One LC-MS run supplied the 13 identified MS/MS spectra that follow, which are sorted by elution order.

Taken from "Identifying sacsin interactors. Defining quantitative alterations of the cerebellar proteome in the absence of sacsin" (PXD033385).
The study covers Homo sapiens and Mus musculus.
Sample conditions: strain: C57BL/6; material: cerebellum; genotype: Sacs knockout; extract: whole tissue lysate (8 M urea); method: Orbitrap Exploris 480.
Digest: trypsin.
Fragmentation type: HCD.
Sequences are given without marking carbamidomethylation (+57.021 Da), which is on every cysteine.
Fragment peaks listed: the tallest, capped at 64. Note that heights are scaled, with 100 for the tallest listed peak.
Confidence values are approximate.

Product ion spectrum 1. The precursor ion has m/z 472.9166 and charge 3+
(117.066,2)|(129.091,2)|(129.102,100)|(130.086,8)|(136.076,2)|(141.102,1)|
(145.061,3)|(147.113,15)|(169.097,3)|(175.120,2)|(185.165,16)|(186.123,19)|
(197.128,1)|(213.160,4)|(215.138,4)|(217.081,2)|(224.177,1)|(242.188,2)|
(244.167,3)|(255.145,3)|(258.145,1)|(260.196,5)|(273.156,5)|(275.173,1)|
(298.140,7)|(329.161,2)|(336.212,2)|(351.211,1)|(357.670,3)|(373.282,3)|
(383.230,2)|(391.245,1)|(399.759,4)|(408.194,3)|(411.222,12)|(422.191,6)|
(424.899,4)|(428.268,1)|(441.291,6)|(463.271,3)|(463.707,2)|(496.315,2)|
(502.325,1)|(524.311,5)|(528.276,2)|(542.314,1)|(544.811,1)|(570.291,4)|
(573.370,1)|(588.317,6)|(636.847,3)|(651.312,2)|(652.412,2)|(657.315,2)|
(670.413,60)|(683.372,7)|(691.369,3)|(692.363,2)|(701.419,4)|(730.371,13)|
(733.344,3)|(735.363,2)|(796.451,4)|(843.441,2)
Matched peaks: y(1) = 147.113, y(5) = 670.413, y(9)²⁺ = 544.811, y(10)²⁺ = 588.317, y(11)²⁺ = 636.847, y(11)³⁺ = 424.899, b(2) = 145.061, y(1)-H2O = 129.102, y(1)-NH3 = 130.086, a(2) = 117.066
Candidate peptides:
- SGPSMSSLRPNRK, 0.90
Modified residues: none
Formula: C57H101N21O19S
Calculated monoisotopic mass: 1415.7303 Da
Share of listed intensity explained: 51%
Looks chimeric with: SGKPAELLK (2+, m/z 471.78): y(2) = 260.196, b(3) = 273.156, y(3) = 373.282, y(4) = 502.325, b(6) = 570.291, b(7) = 683.372

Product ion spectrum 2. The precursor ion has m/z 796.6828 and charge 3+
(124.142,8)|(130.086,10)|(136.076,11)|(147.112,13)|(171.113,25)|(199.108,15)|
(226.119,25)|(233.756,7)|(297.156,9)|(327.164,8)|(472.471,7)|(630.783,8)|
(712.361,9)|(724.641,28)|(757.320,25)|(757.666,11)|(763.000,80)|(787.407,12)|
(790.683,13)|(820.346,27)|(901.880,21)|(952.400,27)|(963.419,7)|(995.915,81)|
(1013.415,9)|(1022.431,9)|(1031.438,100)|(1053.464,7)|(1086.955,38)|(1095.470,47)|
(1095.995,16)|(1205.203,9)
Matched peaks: y(1) = 147.112, y(10)²⁺ = 630.783, y(13)²⁺ = 820.346, y(14)²⁺ = 901.880, y(15)²⁺ = 952.400, y(16)²⁺ = 995.915, y(17)²⁺ = 1031.438, y(18)²⁺ = 1095.470, y(19)³⁺ = 763.000, b(2) = 199.108, b(3) = 327.164, y(1)-NH3 = 130.086, y(17)-H2O²⁺ = 1022.431, y(18)-NH3²⁺ = 1086.955, a(2) = 171.113, precursor-H2O³⁺ = 790.683, internal PQ = 226.119, internal PQA = 297.156, Y immonium = 136.076
Candidate peptides:
- TPQASTYSYETSDRCYTTEK, 0.90
Modified residues: only the fixed ones
Formula: C100H150N26O40S
Calculated monoisotopic mass: 2387.0223 Da
Share of listed intensity explained: 78%

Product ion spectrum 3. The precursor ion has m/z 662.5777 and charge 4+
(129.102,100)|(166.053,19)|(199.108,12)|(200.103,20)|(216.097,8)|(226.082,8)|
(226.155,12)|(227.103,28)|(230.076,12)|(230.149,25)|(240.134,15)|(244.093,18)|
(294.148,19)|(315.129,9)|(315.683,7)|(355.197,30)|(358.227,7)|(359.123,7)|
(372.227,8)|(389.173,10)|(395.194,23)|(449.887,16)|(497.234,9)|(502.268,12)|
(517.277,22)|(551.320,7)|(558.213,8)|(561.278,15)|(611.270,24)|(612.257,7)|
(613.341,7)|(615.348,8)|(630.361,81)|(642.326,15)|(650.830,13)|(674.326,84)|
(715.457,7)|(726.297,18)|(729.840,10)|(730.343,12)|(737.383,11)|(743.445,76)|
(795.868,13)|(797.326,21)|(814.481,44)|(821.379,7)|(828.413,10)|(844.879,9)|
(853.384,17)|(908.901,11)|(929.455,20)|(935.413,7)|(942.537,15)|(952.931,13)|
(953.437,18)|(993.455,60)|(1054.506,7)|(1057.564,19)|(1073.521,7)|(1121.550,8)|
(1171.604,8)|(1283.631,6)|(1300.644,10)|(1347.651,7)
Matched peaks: y(1) = 166.053, y(2) = 294.148, y(3) = 395.194, y(5) = 611.270, y(6) = 726.297, y(7) = 797.326, y(9) = 993.455, y(9)²⁺ = 497.234, y(10) = 1121.550, y(10)²⁺ = 561.278, y(12) = 1347.651, y(12)²⁺ = 674.326, y(12)³⁺ = 449.887, y(14)²⁺ = 795.868, y(15)²⁺ = 853.384, y(17)²⁺ = 952.931, b(2) = 226.155, b(4) = 517.277, b(5) = 630.361, b(5)²⁺ = 315.683, b(6) = 743.445, b(6)²⁺ = 372.227, b(7) = 814.481, b(8) = 942.537, b(9) = 1057.564, b(10) = 1171.604, b(11) = 1300.644, b(11)²⁺ = 650.830, y(2)-CH4SO = 230.149, y(9)-CH4SO = 929.455, y(12)-CH4SO²⁺ = 642.326, y(13)-H2O²⁺ = 729.840, y(15)-CH4SO²⁺ = 821.379, y(16)-NH3²⁺ = 908.901, b(11)-NH3 = 1283.631, internal EP-CO = 199.108, internal AQ = 200.103, internal QD-CO = 216.097, internal EP = 227.103, internal DN = 230.076, internal QD = 244.093, internal AQD = 315.129, internal PEK = 355.197, internal PYQL = 502.268, internal PEKPV = 551.320, internal PYQLI = 615.348, y(13)-H2O²⁺ 13C = 730.343, y(17)²⁺ 13C = 953.437
Candidate peptides:
- KPYQLIAQDNEPEKPVADSETKM[+15.9949], 0.99
Modified residues: oxidation on M23
Formula: C114H183N29O41S
Calculated monoisotopic mass: 2646.2847 Da
Share of listed intensity explained: 81%

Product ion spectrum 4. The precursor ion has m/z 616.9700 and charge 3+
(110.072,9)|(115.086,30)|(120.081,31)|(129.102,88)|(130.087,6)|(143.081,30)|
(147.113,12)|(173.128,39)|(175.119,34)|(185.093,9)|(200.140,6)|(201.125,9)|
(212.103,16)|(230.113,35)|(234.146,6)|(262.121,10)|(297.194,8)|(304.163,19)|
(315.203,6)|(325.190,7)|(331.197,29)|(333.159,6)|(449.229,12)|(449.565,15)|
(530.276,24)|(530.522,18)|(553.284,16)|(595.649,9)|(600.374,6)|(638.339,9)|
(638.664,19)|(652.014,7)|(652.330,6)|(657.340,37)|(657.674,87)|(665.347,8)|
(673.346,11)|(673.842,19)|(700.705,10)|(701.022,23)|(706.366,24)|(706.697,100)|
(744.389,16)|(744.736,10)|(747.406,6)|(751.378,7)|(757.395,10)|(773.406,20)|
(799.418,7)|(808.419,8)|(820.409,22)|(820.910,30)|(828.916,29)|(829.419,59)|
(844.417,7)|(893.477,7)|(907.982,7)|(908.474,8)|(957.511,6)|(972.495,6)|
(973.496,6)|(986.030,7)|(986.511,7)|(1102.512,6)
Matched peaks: y(1) = 147.113, y(2) = 234.146, y(3) = 331.197, y(6) = 600.374, y(7) = 747.406, b(7) = 757.395, b(8) = 844.417, b(10) = 1102.512, y(1)-H2O = 129.102, y(1)-NH3 = 130.087, b(2)-NH3²⁺ = 120.081
Candidate peptides:
- RVTLDGDSEEM[+15.9949]GVIPSK, 0.90
Modified residues: oxidation on M11
Formula: C76H129N21O30S
Calculated monoisotopic mass: 1847.8935 Da
Share of listed intensity explained: 17%

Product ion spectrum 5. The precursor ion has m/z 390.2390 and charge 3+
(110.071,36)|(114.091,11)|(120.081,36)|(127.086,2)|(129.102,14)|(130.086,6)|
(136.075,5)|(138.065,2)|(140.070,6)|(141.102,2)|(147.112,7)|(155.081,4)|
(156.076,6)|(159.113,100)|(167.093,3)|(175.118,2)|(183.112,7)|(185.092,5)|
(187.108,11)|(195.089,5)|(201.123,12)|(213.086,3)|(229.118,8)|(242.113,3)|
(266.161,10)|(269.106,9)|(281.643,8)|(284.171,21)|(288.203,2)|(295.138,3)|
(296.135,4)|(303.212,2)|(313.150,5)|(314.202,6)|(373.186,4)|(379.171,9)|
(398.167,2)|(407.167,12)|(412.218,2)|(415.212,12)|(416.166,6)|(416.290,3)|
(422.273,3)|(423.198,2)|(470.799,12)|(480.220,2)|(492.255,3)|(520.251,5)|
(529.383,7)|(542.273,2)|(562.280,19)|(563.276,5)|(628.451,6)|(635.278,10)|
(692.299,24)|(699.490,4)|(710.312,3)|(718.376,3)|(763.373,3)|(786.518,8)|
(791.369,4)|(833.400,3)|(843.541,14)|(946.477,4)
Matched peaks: y(1) = 147.112, y(2) = 303.212, y(3) = 416.290, y(4) = 529.383, y(5) = 628.451, y(6) = 699.490, y(7) = 786.518, y(8) = 843.541, y(8)²⁺ = 422.273, y(9)²⁺ = 470.799, y(9)³⁺ = 314.202, b(2) = 229.118, y(1)-H2O = 129.102, y(1)-NH3 = 130.086, a(2) = 201.123
Candidate peptides:
- LDPGSAVLLRK, 0.99
Modified residues: none
Formula: C52H93N15O15
Calculated monoisotopic mass: 1167.6976 Da
Share of listed intensity explained: 20%
Looks chimeric with: SVETGHLDGVFMHK (4+, m/z 389.94): b(2) = 187.108, y(2) = 284.171, y(3) = 415.212, y(4) = 562.280, y(7) = 833.400, y(8) = 946.477

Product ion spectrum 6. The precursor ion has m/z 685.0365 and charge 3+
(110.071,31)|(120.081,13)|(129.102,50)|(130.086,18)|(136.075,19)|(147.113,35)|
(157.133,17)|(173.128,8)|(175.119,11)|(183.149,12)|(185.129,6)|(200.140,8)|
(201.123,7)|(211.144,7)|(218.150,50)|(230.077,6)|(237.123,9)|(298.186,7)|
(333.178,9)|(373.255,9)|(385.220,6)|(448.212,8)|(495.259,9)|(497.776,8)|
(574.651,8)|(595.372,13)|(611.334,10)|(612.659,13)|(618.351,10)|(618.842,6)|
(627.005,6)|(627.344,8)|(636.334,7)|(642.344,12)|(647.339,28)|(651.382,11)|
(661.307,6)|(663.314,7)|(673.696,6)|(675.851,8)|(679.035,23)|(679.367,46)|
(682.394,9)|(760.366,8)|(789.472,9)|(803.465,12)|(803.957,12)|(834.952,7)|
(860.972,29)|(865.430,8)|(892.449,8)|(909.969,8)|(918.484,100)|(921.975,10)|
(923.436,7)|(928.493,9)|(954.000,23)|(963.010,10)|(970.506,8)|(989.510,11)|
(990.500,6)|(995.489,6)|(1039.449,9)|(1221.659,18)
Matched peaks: y(1) = 175.119, y(5) = 595.372, y(5)²⁺ = 298.186, y(11) = 1221.659, y(11)²⁺ = 611.334, y(12)²⁺ = 675.851, y(16)²⁺ = 865.430, y(17)²⁺ = 921.975, y(18)²⁺ = 970.506, y(18)³⁺ = 647.339, b(2) = 211.144, a(2) = 183.149, precursor-H2O³⁺ = 679.035, precursor-NH3³⁺ = 679.367, H immonium = 110.071
Candidate peptides:
- IPLANGHEPDETALHLAVR, 0.90
Modified residues: none
Formula: C90H145N27O28
Calculated monoisotopic mass: 2052.0752 Da
Share of listed intensity explained: 26%

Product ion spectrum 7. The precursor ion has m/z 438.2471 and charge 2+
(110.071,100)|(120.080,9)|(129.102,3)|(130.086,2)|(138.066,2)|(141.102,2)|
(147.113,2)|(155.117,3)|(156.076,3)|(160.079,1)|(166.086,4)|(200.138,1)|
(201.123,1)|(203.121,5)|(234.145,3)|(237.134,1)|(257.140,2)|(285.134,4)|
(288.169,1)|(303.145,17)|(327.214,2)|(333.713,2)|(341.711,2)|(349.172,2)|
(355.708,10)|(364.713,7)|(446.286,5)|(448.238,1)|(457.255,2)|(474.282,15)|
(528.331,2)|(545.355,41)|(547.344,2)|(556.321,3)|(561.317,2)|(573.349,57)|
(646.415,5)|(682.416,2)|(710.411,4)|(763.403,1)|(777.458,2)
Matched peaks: y(1) = 166.086, y(2) = 303.145, b(3) = 327.214, b(4) = 474.282, b(5) = 573.349, b(6) = 710.411, b(6)²⁺ = 355.708, y(2)-H2O = 285.134, b(4)-NH3 = 457.255, b(5)-NH3 = 556.321, a(4) = 446.286, a(5) = 545.355, a(6) = 682.416, internal VH = 237.134, H immonium = 110.071, F immonium = 120.080
Candidate peptides:
- RGLFVHF, 0.98
Modified residues: none
Formula: C43H62N12O8
Calculated monoisotopic mass: 874.4814 Da
Share of listed intensity explained: 82%

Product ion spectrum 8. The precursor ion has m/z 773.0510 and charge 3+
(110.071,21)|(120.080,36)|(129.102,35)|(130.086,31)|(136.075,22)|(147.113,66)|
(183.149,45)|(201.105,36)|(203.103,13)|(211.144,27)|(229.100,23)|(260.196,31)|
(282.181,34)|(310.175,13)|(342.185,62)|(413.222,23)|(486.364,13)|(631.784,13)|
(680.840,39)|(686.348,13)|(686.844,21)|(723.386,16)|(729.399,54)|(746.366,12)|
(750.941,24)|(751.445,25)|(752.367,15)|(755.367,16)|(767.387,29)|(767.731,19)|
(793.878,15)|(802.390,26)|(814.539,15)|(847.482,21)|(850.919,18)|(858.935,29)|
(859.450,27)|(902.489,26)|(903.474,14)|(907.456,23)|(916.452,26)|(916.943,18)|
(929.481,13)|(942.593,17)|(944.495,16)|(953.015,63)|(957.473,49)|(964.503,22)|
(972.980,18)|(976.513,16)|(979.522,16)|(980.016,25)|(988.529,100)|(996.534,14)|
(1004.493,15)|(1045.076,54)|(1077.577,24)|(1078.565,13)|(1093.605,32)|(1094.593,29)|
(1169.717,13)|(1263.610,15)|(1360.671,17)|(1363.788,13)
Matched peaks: y(7) = 847.482, y(8) = 976.513, y(9) = 1077.577, y(11) = 1263.610, y(12) = 1360.671, y(12)²⁺ = 680.840, b(6) = 686.348, b(9) = 957.473, b(7)-H2O = 755.367, a(9) = 929.481, precursor-NH3³⁺ = 767.387
Candidate peptides:
- SRQSLNSPSPGETEMDLLVTR, 0.90
Modified residues: none
Formula: C95H161N29O36S
Calculated monoisotopic mass: 2316.1380 Da
Share of listed intensity explained: 15%

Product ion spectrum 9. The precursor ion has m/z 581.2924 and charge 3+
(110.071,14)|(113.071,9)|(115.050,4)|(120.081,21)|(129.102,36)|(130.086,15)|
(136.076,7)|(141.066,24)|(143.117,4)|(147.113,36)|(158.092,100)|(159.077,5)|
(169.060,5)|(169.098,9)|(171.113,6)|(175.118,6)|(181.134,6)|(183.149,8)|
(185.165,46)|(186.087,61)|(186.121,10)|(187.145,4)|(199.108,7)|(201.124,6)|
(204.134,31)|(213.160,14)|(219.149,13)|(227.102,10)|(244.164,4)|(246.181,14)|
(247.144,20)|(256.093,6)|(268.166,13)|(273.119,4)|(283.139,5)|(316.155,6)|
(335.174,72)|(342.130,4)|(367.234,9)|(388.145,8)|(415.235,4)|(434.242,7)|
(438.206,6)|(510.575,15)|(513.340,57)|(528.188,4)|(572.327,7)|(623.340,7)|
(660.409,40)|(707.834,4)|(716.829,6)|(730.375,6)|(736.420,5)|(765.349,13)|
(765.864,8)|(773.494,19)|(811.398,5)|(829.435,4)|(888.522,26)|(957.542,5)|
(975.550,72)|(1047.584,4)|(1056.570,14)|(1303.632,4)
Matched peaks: y(1) = 147.113, y(5) = 623.340, y(6) = 736.420, y(11) = 1303.632, y(12)²⁺ = 716.829, y(13)²⁺ = 765.349, y(13)³⁺ = 510.575, b(2) = 213.160, y(1)-H2O = 129.102, y(1)-NH3 = 130.086, y(3)-H2O²⁺ = 186.121, y(12)-H2O²⁺ = 707.834, a(2) = 185.165, H immonium = 110.071, F immonium = 120.081
Candidate peptides:
- LVPEDADEHLFSLEK, 0.90
Modified residues: none
Formula: C78H120N18O27
Calculated monoisotopic mass: 1740.8570 Da
Share of listed intensity explained: 24%
Looks chimeric with: NASDLFPAVVK (2+, m/z 580.81): b(2) = 186.087, y(2) = 246.181, b(3) = 273.119, b(4) = 388.145, y(5) = 513.340, y(6) = 660.409, y(7) = 773.494, y(8) = 888.522, y(9) = 975.550

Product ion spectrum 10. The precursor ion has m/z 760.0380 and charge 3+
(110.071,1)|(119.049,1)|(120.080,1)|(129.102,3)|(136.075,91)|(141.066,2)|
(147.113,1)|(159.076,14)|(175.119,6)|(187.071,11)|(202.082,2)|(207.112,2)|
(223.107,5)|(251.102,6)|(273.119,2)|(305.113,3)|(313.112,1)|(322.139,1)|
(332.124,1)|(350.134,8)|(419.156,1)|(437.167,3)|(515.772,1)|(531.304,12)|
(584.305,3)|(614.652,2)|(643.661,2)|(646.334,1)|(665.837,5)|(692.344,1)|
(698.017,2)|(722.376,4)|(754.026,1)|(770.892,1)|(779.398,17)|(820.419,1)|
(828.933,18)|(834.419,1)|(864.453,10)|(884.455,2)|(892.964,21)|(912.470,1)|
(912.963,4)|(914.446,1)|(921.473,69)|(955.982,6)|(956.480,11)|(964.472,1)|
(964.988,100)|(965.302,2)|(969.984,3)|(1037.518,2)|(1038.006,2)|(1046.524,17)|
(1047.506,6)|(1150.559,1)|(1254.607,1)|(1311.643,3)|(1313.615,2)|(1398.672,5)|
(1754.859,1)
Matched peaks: y(1) = 175.119, y(4) = 531.304, y(5) = 646.334, y(8)²⁺ = 515.772, y(9)²⁺ = 584.305, y(10)²⁺ = 665.837, y(11)²⁺ = 722.376, y(12)²⁺ = 779.398, y(13)²⁺ = 828.933, y(14)²⁺ = 864.453, y(15)²⁺ = 892.964, y(16)²⁺ = 921.473, y(17)²⁺ = 964.988, y(17)³⁺ = 643.661, y(18)²⁺ = 1046.524, y(18)³⁺ = 698.017, b(2) = 187.071, b(3) = 350.134, b(4) = 437.167, y(7)-NH3 = 914.446, y(12)-NH3²⁺ = 770.892, y(13)-NH3²⁺ = 820.419, y(15)-NH3²⁺ = 884.455, y(16)-H2O²⁺ = 912.470, y(16)-NH3²⁺ = 912.963, y(17)-H2O²⁺ = 955.982, y(17)-NH3²⁺ = 956.480, y(18)-H2O²⁺ = 1037.518, y(18)-NH3²⁺ = 1038.006, b(3)-H2O = 332.124, b(4)-H2O = 419.156, a(2) = 159.076, a(3) = 322.139, internal SGG = 202.082, internal YS-CO = 223.107, internal YS = 251.102, internal SGGA = 273.119, H immonium = 110.071, Y immonium = 136.075
Candidate peptides:
- DAYSGGAVNLYHVREDGWIR, 0.99
Modified residues: none
Formula: C101H148N30O31
Calculated monoisotopic mass: 2277.0927 Da
Share of listed intensity explained: 91%

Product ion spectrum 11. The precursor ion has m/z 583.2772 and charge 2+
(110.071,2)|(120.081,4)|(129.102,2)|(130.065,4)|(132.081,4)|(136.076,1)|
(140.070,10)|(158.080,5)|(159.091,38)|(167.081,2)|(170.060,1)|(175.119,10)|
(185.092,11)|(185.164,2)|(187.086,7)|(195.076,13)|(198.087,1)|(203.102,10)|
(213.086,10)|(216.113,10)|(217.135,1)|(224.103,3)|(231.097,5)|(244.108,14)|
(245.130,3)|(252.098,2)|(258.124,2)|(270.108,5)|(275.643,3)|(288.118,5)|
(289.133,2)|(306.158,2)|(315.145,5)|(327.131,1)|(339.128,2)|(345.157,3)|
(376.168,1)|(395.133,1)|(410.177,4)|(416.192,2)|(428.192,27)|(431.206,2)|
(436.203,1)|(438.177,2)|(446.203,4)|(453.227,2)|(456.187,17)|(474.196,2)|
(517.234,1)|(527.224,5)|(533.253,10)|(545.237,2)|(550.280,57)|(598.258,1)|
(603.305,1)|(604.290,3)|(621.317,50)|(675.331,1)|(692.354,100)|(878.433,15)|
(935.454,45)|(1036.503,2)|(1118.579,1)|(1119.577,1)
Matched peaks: y(1) = 175.119, y(2) = 306.158, y(3) = 453.227, y(4) = 550.280, y(5) = 621.317, y(6) = 692.354, y(7) = 878.433, y(8) = 935.454, y(9) = 1036.503, b(2) = 231.097, b(3) = 288.118, b(4) = 474.196, b(5) = 545.237, y(2)-NH3 = 289.133, y(3)-NH3 = 436.203, y(4)-NH3 = 533.253, y(5)-NH3 = 604.290, y(6)-NH3 = 675.331, y(7)-NH3²⁺ = 431.206, b(2)-H2O = 213.086, b(3)-H2O = 270.108, b(4)-H2O = 456.187, b(5)-H2O = 527.224, b(6)-H2O = 598.258, a(2) = 203.102, a(4) = 446.203, internal GW-CO = 216.113, internal PF-CO = 217.135, internal GW = 244.108, internal PF = 245.130, internal WA = 258.124, internal GWA = 315.145, internal TGW = 345.157, internal PFM = 376.168, internal TGWA = 416.192, F immonium = 120.081, W immonium = 159.091
Candidate peptides:
- ETGWAAPFMR, 0.99
Modified residues: none
Formula: C53H76N14O14S
Calculated monoisotopic mass: 1164.5386 Da
Share of listed intensity explained: 80%

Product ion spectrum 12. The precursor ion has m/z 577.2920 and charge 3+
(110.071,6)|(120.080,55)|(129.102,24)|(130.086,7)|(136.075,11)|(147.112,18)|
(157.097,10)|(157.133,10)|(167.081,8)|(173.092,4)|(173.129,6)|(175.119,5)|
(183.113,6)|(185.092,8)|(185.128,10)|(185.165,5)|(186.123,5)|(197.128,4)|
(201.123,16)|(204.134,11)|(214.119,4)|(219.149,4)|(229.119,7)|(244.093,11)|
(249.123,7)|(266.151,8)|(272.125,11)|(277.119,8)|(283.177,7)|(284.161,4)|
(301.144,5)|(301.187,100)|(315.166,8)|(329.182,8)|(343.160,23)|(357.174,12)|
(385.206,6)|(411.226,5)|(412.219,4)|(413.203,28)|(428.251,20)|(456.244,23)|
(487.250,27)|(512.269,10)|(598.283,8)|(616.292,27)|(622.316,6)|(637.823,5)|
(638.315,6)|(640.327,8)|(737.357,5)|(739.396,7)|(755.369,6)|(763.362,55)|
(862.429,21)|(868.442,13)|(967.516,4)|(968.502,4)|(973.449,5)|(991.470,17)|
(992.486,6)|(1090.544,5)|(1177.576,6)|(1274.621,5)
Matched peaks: y(1) = 147.112, y(2) = 204.134, y(3) = 301.187, y(5) = 487.250, y(6) = 616.292, y(7) = 763.362, y(8) = 862.429, y(9) = 991.470, y(10) = 1090.544, y(11) = 1177.576, y(12) = 1274.621, y(12)²⁺ = 637.823, b(2) = 157.097, b(3) = 272.125, b(4) = 343.160, b(5) = 456.244, b(7) = 640.327, b(8) = 739.396, b(9) = 868.442, b(10) = 967.516, y(1)-NH3 = 130.086, y(2)-H2O = 186.123, y(3)-H2O = 283.177, y(3)-NH3 = 284.161, y(4)-H2O = 412.219, y(4)-NH3 = 413.203, y(6)-H2O = 598.283, y(9)-H2O = 973.449, b(7)-H2O = 622.316, a(2) = 129.102, a(4) = 315.166, a(5) = 428.251, internal AI-CO = 157.133, internal PS-H2O = 167.081, internal PS = 185.092, internal AI = 185.128, internal VE-CO = 201.123, internal VE = 229.119, internal GDA = 244.093, internal FE-CO = 249.123, internal FE = 277.119, internal GDAI = 357.174, internal PSVEV = 512.269, F immonium = 120.080
Candidate peptides:
- VGDAIPSVEVFEGEPGK, 0.99
Modified residues: none
Formula: C77H120N18O27
Calculated monoisotopic mass: 1728.8570 Da
Share of listed intensity explained: 86%

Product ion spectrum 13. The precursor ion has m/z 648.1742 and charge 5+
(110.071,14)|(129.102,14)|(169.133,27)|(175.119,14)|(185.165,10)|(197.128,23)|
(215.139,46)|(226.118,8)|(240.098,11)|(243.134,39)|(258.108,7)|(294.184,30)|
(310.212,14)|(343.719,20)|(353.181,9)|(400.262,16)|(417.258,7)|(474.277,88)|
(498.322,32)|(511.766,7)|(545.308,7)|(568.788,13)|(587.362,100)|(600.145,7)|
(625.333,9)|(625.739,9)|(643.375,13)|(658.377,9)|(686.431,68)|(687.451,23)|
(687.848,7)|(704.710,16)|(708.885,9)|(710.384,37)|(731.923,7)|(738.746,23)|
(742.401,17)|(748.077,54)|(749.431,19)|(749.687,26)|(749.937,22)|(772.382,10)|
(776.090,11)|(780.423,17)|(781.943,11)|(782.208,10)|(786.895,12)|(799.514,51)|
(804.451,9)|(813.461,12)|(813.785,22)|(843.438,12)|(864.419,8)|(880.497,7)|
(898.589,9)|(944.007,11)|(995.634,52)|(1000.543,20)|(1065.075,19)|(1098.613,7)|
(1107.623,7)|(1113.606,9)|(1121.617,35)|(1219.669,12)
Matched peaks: y(1) = 175.119, y(3) = 417.258, y(4) = 474.277, y(5) = 587.362, y(5)²⁺ = 294.184, y(6) = 686.431, y(6)²⁺ = 343.719, y(7) = 799.514, y(7)²⁺ = 400.262, y(8) = 898.589, y(9) = 995.634, y(9)²⁺ = 498.322, b(2) = 243.134, b(7) = 772.382, b(9)²⁺ = 511.766, b(10)²⁺ = 568.788, b(11)²⁺ = 625.333, b(19)²⁺ = 1065.075, b(19)³⁺ = 710.384, b(20)²⁺ = 1121.617, b(20)³⁺ = 748.077, b(21)³⁺ = 780.423, b(22)²⁺ = 1219.669, b(15)-NH3²⁺ = 843.438, a(2) = 215.139, internal PV-CO = 169.133, internal PV = 197.128, internal PQ = 226.118, internal IPV = 310.212, H immonium = 110.071
Candidate peptides:
- IEASKNELHNLLDKPQLQGIPVLVLGNKR, 0.99
Modified residues: none
Formula: C144H246N42O42
Calculated monoisotopic mass: 3235.8405 Da
Share of listed intensity explained: 68%